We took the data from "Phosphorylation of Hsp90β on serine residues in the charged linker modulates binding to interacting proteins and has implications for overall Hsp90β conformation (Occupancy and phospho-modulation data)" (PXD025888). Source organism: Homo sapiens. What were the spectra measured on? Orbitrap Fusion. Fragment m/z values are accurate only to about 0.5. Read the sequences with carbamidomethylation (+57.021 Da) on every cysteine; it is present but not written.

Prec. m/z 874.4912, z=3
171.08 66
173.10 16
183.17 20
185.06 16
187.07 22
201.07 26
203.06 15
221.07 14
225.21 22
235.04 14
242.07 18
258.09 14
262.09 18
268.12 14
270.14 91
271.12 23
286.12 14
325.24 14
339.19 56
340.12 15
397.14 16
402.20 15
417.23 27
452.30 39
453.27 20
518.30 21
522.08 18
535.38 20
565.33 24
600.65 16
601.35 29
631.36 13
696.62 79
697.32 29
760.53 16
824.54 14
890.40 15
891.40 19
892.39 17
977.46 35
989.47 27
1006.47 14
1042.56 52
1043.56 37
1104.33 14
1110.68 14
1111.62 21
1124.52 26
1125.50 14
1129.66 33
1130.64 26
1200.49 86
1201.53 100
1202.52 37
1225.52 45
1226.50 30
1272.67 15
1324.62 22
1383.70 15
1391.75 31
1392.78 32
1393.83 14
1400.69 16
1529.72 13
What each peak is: nothing assigned
Candidate peptides: no confident match